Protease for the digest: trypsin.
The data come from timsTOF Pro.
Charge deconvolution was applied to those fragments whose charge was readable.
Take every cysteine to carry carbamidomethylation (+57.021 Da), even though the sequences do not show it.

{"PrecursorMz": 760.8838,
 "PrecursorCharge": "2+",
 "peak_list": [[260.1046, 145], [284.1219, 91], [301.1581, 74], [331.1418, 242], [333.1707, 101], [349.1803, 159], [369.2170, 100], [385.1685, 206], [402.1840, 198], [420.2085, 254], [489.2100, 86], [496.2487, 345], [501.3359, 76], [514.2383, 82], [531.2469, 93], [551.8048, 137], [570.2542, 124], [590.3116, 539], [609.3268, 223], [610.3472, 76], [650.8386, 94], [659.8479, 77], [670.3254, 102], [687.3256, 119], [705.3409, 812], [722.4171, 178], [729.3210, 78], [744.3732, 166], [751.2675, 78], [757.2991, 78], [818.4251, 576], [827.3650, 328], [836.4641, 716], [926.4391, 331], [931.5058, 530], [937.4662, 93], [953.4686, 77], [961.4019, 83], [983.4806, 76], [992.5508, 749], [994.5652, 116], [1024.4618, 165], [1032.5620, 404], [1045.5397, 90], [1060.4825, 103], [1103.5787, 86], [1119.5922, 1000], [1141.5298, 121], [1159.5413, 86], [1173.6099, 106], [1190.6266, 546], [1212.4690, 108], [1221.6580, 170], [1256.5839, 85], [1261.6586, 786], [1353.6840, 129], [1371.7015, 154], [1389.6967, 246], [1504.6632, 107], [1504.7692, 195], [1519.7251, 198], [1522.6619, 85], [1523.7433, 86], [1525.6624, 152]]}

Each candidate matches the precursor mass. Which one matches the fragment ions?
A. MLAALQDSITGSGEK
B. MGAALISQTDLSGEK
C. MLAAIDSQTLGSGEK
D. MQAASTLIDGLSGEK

D (MQAASTLIDGLSGEK). Matches among the b and y ions: 3 for A, 7 for B, 4 for C and 15 for D.

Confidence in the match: secure
Assignments:
333.1707	y3
420.2085	y4
590.3116	y6
705.3409	y7
818.4251	y8
931.5058	y9
1032.5620	y10
1119.5922	y11
1190.6266	y12
1261.6586	y13
1389.6967	y14
260.1046	b2
331.1418	b3
402.1840	b4
489.2100	b5
687.3256	y7-18
1173.6099	y12-17
1371.7015	y14-18